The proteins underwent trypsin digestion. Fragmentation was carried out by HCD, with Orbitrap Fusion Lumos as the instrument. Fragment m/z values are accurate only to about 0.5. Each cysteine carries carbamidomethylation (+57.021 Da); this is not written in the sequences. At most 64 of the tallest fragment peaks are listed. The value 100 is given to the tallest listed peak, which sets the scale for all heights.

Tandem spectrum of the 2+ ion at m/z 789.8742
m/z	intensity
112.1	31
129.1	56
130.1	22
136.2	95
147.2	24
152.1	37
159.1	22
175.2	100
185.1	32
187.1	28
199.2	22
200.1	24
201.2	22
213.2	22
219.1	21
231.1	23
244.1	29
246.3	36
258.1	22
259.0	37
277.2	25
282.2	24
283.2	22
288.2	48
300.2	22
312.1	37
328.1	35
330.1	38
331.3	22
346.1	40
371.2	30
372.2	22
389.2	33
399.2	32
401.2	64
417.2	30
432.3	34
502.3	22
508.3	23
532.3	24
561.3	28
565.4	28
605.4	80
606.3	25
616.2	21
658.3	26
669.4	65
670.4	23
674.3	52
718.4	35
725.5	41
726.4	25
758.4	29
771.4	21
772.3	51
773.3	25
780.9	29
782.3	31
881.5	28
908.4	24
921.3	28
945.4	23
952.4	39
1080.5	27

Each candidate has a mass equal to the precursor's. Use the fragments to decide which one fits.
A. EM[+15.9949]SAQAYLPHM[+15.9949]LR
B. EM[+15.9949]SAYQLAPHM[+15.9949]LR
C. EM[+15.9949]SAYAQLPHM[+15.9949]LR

The answer is A, EM[+15.9949]SAQAYLPHM[+15.9949]LR.

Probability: 98%
Interpreted peaks: 175.2 [y1] | 136.2 [imm(Y)] | 669.4 [y5] | 288.2 [y2] | 725.5 [y12++] | 346.1 [b3-H2O] | 259.0 [b2-H2O] | 782.3 [y6] | 417.2 [y3-H2O or b4-H2O] | 780.9 [precursor-H2O++] | 277.2 [b2] | 945.4 [y7] | 670.4 [y5 13C] | 616.2 [b6-H2O]